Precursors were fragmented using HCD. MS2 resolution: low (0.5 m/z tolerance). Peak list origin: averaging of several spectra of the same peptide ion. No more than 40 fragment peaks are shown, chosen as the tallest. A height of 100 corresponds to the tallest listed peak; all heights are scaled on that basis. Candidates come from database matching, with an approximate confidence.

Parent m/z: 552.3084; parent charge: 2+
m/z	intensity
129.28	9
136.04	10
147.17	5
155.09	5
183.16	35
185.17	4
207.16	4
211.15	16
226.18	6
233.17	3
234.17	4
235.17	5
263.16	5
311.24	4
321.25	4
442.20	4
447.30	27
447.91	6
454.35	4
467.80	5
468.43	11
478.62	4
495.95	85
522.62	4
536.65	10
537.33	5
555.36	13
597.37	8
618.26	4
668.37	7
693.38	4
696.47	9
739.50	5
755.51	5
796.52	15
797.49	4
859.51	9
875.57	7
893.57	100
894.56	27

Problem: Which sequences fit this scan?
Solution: LPPGAISFSSK (99%)

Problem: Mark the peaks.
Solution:
129.28	y1-18
147.17	y1
183.16	a2
211.15	b2
234.17	y2
321.25	y3
447.30	y9(2+)
468.43	y4
495.95	y10(2+)
537.33	y5-18
555.36	y5
668.37	y6
739.50	y7
755.51	a8
796.52	y8
797.49	y8 isotope
875.57	y9-18
893.57	y9
894.56	y9 isotope